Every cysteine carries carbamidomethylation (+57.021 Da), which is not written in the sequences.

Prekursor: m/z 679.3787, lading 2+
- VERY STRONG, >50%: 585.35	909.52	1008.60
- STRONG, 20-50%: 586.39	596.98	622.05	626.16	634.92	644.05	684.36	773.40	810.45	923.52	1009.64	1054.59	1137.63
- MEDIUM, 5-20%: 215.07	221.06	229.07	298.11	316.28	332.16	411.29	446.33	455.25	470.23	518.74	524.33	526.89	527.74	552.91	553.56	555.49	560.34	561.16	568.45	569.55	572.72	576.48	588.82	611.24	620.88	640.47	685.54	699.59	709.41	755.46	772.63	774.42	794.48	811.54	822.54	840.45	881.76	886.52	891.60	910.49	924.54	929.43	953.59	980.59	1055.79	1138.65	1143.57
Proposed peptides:
1) DVTLRPKVVEMA, 0.99
Mods: none | Mass error: -0.5 ppm | Bonds covered: 9 of 11 | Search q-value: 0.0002 | From protein: Cys-Gly metallodipeptidase dug1 (dug1, Q9P6I2) | Observed mass: 1356.743 Da | Order taken from the database: T3-L4, P6-K7
Assigned peaks:
215.07 b2
221.06 y2
298.11 b3-H2O
332.16 y3-H2O
411.29 b4-H2O
455.25 b8(2+)
568.45 b5-NH3
585.35 b5
586.39 b5+i
622.05 y11(2+)
634.92 b11(2+)
755.46 y7-H2O
773.40 y7
774.42 y7+i
810.45 b7
811.54 b7+i
891.60 b8-H2O
909.52 b8
910.49 b8+i
929.43 y8
980.59 a9
1008.60 b9
1009.64 b9+i
1137.63 b10
1138.65 b10+i
1143.57 y10

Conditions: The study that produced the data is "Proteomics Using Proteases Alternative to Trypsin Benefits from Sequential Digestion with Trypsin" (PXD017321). The analysed material came from Schizosaccharomyces pombe OY26. Conditions of this sample: strain: oy26; material: whole cell lysate; extract: in-gel digest with AspN. Cleavage enzyme: Asp-N. Data were collected with CID fragmentation on LTQ Orbitrap Elite. The fragment scans are low resolution (about ±0.5 m/z).